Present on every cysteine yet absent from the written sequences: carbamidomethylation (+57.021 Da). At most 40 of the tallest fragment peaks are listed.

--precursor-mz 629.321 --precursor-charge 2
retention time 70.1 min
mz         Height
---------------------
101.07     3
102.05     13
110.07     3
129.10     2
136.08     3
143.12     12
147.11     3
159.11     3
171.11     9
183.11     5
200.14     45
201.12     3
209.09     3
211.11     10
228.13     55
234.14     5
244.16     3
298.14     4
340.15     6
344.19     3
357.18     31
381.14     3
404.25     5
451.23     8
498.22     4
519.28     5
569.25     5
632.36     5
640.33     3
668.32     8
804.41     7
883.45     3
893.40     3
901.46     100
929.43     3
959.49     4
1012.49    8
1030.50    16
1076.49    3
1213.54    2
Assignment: NLEPGDLDAVSK
ID confidence: 0.50
Also possible: NLEPGDIDAVSK, probability 0.50
Assignments for the first candidate: y9 at 901.46, b2 at 228.13, a2 at 200.14, b3 at 357.18, y10 at 1030.50, imm. E at 102.05, internal AV-CO at 143.12, b2-NH3 at 211.11, internal AV at 171.11, y10-H2O at 1012.49, y9^2+ at 451.23, y8 at 804.41, b3-NH3 at 340.15, y4 at 404.25, y6 at 632.36, y2 at 234.14, internal PGDLDA at 569.25, y5 at 519.28, internal PGDLD at 498.22, y9-H2O at 883.45, y1 at 147.11, y1-H2O at 129.10

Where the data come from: The proteins underwent trypsin digestion. For these measurements the instrument was Orbitrap Exploris 480 and fragmentation was done by HCD.